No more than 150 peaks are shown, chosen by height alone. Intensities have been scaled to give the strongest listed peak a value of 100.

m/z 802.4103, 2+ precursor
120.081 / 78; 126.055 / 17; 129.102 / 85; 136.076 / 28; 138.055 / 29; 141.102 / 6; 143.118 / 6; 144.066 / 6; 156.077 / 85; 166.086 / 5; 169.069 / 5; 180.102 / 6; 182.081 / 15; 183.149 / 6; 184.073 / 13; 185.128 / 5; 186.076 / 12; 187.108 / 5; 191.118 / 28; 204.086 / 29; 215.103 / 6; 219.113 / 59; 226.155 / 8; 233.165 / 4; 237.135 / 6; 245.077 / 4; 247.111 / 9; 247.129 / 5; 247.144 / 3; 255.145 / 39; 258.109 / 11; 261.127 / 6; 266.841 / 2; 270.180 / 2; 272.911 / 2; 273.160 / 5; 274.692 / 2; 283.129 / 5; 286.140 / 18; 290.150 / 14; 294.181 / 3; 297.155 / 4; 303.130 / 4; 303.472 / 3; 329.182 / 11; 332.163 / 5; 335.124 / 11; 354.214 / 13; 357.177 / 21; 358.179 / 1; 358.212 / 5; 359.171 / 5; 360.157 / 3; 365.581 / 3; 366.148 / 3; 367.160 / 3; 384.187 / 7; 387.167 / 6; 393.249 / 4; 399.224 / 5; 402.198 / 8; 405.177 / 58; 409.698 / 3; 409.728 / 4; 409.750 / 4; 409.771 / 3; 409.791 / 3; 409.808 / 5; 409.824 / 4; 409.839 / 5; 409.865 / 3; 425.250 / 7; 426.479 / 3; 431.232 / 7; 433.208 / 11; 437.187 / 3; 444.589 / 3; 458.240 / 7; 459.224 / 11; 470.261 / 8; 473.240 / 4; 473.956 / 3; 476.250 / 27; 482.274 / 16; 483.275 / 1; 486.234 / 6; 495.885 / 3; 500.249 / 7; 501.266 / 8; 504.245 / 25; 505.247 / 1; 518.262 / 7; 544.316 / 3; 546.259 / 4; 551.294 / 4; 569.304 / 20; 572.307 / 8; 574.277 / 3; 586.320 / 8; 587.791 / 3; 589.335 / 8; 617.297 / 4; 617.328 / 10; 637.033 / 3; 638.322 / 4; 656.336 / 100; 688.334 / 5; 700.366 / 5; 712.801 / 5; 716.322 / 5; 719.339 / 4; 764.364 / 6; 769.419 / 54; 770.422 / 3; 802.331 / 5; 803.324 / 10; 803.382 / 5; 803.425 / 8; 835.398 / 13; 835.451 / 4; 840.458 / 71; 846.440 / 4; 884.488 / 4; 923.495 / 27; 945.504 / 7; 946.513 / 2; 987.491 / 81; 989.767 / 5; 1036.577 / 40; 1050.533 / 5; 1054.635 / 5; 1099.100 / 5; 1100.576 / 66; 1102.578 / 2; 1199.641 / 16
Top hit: FAADVLM(+15.99)AISSGAVVH (confidence 0.99)
Elemental formula: C71H114N18O22S; Mass error: -1.0 ppm; Intensity explained: 64%; Bond coverage: 14 of 15
Fragment assignments:
- 120.081: immonium F
- 156.077: y1
- 185.128: internal-AI
- 187.108: internal-DV-CO
- 191.118: a2
- 215.103: internal-DV
- 219.113: b2
- 237.135: y2-H2O
- 255.145: y2
- 258.109: internal-AAD
- 261.127: internal-LM(+15.99)
- 270.180: internal-AVV
- 286.140: internal-ADV
- 290.150: b3
- 303.130: internal-SSGA
- 332.163: internal-LM(+15.99)A
- 354.214: y3
- 357.177: internal-AADV
- 358.179: internal-AADV isotope
- 387.167: b4-H2O
- 399.224: internal-ADVL
- 405.177: b4
- 425.250: y4
- 431.232: internal-VLM(+15.99)A
- 476.250: a5
- 482.274: y5
- 483.275: y5 isotope
- 486.234: b5-H2O
- 504.245: b5
- 505.247: b5 isotope
- 551.294: y6-H2O
- 569.304: y6
- 589.335: a6
- 617.328: b6
- 638.322: y7-H2O
- 656.336: y7
- 700.366: b7-CH4SO
- 764.364: b7
- 769.419: y8
- 770.422: y8 isotope
- 835.398: b8
- 840.458: y9
- 884.488: b9-CH4SO
- 923.495: y10-CH4SO
- 987.491: y10
- 1036.577: y11-CH4SO
- 1100.576: y11
- 1199.641: y12

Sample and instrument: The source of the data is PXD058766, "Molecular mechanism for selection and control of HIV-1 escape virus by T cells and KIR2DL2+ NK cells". Species in the dataset: Homo sapiens and Human immunodeficiency virus 1. The sample: strain: CD4.221-C*12:02; material: B lymphoblastoid cells; treatment: HIV-1 NL4-3 PolV472A infection; genotype: virus Pol V472A mutant; time: 3 days post infection; extract: HLA class I peptides (W6/32 immunoprecipitation); fraction: even fraction pool. Undigested sample; no protease applied. Instrument: Q Exactive HF.